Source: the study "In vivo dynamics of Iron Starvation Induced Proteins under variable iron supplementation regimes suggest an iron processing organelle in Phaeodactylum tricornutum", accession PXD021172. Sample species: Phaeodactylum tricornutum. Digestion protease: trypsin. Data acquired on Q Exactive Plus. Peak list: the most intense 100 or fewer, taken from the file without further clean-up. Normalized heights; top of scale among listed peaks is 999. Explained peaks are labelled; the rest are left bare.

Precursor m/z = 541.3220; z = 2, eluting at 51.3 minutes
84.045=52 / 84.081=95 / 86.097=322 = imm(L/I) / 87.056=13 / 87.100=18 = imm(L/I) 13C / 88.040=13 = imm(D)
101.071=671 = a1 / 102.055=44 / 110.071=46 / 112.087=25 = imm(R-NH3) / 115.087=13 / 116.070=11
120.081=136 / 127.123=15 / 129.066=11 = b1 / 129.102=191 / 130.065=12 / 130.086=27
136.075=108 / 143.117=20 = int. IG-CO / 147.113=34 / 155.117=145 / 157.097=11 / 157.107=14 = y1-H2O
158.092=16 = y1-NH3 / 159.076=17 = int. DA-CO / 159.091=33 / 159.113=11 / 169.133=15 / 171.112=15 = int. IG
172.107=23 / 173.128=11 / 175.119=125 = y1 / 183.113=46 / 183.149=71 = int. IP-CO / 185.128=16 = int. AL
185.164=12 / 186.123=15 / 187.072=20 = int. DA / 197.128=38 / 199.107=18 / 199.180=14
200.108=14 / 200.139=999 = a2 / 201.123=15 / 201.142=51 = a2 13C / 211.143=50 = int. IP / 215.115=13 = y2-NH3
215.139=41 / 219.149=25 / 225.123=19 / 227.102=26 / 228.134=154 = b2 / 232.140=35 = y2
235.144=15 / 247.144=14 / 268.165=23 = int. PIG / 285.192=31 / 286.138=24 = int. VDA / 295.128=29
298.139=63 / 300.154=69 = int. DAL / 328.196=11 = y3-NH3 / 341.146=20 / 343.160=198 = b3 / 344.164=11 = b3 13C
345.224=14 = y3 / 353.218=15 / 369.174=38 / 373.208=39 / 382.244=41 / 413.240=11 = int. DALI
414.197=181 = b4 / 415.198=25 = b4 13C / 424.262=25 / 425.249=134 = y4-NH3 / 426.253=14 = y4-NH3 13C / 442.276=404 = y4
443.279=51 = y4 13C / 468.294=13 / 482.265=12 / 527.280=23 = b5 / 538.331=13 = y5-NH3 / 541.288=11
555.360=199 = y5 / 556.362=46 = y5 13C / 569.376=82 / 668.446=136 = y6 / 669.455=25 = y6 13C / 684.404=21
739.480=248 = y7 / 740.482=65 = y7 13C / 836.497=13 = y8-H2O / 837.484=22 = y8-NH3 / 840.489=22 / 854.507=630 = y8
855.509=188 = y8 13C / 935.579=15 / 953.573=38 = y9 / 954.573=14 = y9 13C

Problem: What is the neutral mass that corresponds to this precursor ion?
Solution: Neutral mass = 2 × (m/z − 1.00728) = 1080.629 Da.

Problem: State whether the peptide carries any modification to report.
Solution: Yes, it is modified: carbamidomethylation on the N-terminus.

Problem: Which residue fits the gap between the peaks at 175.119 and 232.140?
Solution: The gap comes to 57.021. The residue that fits is glycine (G), residue mass 57.021.

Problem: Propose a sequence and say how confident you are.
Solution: (cam)-AVDALIPIGR (prob. 90%)

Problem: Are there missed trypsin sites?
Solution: Missed cleavages: none.

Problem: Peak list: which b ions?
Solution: b1, b2, b3, b4 and b5.

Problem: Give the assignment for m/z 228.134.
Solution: The ion b2 gives the peak at m/z 228.134; it corresponds to the first 2 residues (AV), charge 1+.